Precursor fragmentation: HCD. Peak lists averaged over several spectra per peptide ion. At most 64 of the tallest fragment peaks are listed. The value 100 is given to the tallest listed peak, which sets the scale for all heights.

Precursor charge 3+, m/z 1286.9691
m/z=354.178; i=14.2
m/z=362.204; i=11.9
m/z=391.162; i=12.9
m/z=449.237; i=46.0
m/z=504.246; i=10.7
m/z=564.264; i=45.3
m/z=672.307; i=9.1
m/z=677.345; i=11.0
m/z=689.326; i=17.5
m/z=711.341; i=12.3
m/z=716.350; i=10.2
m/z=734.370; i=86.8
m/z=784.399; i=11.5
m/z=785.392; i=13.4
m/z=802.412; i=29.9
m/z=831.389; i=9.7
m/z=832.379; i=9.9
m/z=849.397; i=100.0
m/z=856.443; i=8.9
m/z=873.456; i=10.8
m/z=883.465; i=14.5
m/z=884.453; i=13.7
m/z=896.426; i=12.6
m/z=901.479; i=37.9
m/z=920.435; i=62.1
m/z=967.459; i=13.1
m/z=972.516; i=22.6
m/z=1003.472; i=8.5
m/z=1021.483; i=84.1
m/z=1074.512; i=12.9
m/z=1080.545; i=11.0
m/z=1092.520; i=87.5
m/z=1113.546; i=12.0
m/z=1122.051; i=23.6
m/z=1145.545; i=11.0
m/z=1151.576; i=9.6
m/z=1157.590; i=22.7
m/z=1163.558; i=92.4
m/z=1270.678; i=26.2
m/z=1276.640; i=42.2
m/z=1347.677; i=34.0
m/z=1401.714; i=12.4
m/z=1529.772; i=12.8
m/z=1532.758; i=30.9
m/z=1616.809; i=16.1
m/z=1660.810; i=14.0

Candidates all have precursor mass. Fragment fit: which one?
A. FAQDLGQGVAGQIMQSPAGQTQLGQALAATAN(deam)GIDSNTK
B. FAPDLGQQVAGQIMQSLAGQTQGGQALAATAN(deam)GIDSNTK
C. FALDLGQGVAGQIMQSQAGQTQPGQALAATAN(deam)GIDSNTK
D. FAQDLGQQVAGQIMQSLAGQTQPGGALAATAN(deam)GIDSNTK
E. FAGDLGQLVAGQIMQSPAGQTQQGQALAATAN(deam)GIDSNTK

Answer: E (FAGDLGQLVAGQIMQSPAGQTQQGQALAATAN(deam)GIDSNTK). Matching the b and y ions to the spectrum gives 13 for A, 13 for B, 22 for C, 12 for D and 26 for E.

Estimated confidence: almost certain
Peak assignments: 849.397 = y8+, 1163.558 = y12+, 1092.520 = y11+, 734.370 = y7+, 1021.483 = y10+, 920.435 = y9+, 449.237 = y4+, 564.264 = y5+, 1276.640 = y13+, 901.479 = b9+, 1347.677 = y14+, 1532.758 = y16+, 802.412 = b8+, 1270.678 = b13+, 1122.051 = y23++, 1157.590 = b12+, 972.516 = b10+, 689.326 = b7+, 1616.809 = b16+, 883.465 = b9-H2O+, 354.178 = int(PAGQ), 1660.810 = y17+, 884.453 = b9-NH3+, 785.392 = b8-NH3+, 1074.512 = y11-H2O+, 391.162 = b4+, 1529.772 = b15+, 1401.714 = b14+, 1113.546 = y23-NH3++, 362.204 = y3+, 784.399 = b8-H2O+, 677.345 = y6+, 1145.545 = y12-H2O+, 504.246 = b5+, 832.379 = y8-H2O+ M+1, 831.389 = y8-H2O+, 1003.472 = y10-H2O+